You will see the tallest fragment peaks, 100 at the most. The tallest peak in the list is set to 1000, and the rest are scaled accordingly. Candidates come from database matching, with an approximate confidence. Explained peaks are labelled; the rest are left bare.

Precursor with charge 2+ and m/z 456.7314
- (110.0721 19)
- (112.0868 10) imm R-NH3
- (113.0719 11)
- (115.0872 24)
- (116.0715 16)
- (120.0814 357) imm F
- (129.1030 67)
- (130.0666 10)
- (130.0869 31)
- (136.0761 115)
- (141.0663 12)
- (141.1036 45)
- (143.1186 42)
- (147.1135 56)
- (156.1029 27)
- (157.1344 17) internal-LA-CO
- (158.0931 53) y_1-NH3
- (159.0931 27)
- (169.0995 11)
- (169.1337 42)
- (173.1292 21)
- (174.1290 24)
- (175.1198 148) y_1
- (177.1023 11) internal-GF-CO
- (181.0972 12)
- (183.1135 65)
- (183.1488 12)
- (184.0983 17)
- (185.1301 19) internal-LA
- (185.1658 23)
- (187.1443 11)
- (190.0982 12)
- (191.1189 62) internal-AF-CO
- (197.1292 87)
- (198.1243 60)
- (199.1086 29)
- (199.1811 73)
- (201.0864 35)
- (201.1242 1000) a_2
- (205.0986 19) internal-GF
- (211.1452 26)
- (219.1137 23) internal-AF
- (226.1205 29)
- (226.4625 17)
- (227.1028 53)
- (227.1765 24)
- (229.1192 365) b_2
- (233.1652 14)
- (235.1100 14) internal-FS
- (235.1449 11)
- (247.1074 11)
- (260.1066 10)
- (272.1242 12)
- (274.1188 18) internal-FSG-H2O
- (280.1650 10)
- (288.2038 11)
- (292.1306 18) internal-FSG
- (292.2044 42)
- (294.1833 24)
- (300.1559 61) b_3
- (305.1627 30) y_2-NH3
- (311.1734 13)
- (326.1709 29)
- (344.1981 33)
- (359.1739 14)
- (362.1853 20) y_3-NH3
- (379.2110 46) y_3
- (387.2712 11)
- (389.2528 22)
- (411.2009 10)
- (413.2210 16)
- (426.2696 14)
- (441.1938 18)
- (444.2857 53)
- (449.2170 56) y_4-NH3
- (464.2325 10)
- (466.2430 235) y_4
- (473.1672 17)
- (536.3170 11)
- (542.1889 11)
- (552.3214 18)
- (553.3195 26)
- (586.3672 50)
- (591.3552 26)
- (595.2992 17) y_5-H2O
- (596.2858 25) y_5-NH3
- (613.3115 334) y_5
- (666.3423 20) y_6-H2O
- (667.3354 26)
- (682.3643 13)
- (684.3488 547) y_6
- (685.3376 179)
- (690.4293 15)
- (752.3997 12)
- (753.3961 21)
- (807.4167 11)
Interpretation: DLAFSGFR
How sure: 0.98
Mods: none; Formula: C42H61N11O12; Theoretical neutral mass: 911.4501 Da; Intensity explained: 64%; Bond coverage: 5 of 7; Observed mass: 911.448 Da; Order not fixed by the main ion series: D1-L2, G6-F7

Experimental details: enzyme=trypsin. How were the ions fragmented? By HCD.